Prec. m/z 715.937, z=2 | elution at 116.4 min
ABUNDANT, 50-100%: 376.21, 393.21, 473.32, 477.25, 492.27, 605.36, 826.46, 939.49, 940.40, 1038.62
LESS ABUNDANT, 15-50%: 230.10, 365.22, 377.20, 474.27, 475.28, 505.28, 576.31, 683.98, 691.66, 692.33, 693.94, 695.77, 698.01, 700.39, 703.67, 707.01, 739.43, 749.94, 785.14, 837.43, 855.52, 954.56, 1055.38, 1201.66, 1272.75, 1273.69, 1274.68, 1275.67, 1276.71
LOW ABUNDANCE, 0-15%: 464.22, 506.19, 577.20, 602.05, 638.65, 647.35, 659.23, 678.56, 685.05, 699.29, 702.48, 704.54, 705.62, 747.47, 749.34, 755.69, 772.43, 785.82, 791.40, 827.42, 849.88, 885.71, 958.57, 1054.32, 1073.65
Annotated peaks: y1+ +K[+229.1629] at 376.21, y2+ +T at 477.25, y3+ +V at 576.31, y4+ +Y at 739.43, y5+ +S at 826.46, y6+ +L at 939.49, y7+ +V at 1038.62, b1+ +[+229.1629]-Y at 393.21, b2+ +V at 492.27, b3+ +L at 605.36, b4+ +S at 692.33, b5+ +Y at 855.52, b6+ +V at 954.56, b5-H2O+ at 837.43, a1+ at 365.22, a2+ at 464.22, p-H2O++ at 707.01, y1+ 13C at 377.20, y3+ 13C at 577.20, y5+ 13C at 827.42, y6+ 13C at 940.40
Candidate sequences: {"[+229.1629]-YVLSYVTK[+229.1629]": "high"}
PTMs: a TMT 6/10/11-plex tag on the N-terminus and a TMT 6/10/11-plex tag on K8 | Chemical formula: C63[13C]8H113N11[15N]2O17 | Monoisotopic mass: 1429.8586 Da | Share of listed intensity explained: 54% | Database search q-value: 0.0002 | Residues the ladder does not order: none

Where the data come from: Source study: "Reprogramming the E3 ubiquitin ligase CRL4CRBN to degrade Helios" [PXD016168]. The material is from Homo sapiens. Sample conditions: run type: fraction series; strain: Jurkat; material: cells; health: T-cell acute lymphoblastic leukemia cell line; time: 4 hours; tmt channels: vehicle (DMSO) x3, ALV1 1 µM, ALV2 1 µM; fraction: 4. Digest: trypsin. MS/MS on Orbitrap Fusion Lumos, fragmentation by CID. Fragment m/z values are accurate only to about 0.5.